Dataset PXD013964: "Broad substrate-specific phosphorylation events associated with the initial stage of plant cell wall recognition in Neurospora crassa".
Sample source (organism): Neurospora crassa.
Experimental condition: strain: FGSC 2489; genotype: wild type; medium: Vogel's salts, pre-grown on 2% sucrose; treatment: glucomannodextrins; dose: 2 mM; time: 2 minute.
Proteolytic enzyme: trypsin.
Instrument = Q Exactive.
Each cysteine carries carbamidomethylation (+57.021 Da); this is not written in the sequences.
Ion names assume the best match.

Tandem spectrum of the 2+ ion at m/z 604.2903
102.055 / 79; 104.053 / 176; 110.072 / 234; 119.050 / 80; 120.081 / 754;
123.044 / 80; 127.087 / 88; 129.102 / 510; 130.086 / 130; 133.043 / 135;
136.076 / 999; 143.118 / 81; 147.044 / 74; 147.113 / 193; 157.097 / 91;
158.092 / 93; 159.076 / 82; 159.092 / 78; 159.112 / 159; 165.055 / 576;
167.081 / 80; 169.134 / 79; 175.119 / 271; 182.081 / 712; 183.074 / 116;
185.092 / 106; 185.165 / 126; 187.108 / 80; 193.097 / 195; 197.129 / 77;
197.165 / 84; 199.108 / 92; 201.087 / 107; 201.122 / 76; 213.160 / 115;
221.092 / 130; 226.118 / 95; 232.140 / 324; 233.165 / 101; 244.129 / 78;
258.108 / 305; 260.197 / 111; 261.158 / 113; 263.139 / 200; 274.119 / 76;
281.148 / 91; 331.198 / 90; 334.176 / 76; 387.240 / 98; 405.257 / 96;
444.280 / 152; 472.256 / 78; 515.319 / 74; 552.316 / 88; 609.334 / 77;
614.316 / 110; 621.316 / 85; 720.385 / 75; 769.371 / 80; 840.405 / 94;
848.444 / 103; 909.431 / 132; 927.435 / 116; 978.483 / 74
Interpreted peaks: 120.081 is immonium F | 133.043 is immonium C(cam) | 136.076 is immonium Y | 182.081 is y1 | 263.139 is y2-H2O | 281.148 is y2 | 387.240 is b3-H2O | 552.316 is b4 | 609.334 is b5 | 769.371 is b6 | 840.405 is b7 | 909.431 is b8-H2O | 927.435 is b8
Proposed sequence: KYLFGCASVY [99%]
Elemental formula: C57H82N12O15S; Mass error: -6.9 ppm; Share of listed intensity explained: 35%; Backbone bonds with an ion: 6 of 9; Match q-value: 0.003; Taxon: Neurospora crassa; Measured neutral mass: 1206.566 Da; Peptide ends: one end was not made by the enzyme